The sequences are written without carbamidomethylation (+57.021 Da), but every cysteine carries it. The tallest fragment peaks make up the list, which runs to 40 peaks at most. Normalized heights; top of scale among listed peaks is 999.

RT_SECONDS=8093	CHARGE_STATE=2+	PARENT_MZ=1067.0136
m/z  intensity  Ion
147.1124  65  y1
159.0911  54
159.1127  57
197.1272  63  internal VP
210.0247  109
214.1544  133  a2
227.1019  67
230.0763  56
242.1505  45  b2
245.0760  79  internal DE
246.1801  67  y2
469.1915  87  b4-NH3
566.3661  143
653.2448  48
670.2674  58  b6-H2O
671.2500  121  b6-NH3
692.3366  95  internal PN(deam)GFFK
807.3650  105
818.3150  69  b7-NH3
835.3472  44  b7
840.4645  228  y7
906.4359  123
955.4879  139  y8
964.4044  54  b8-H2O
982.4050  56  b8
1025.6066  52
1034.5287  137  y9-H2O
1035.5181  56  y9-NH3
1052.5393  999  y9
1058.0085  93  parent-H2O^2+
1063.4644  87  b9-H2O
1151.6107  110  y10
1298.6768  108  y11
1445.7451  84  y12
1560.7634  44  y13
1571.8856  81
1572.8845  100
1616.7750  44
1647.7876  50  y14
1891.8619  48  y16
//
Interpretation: QIDESDFFVPN(deam)GFFKDVK [secure]
Error: +1.1 ppm; Matched intensity: 76%; Bond coverage: 11 of 17; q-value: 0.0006; Observed mass: 2132.013 Da; Stretches of unproven order: Q1-I2, D3-E4, G12-D16

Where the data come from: The sample is from Drosophila melanogaster. Co-immunoprecipitation mass spectrometry was used to find endogenous interactors of the Drosophila adiponectin receptor (AdipoR). Myc-tagged AdipoR was pulled down with anti-Myc beads from larvae that express it ubiquitously. Wild-type larvae and larvae expressing an unrelated Myc-tagged seven-pass membrane protein (Smo-myc) served as negative controls, and co-expression with human adiponectin served as a positive control, each in triplicate. Digestion of the proteins employed trypsin. Mass spectrometer: Q Exactive.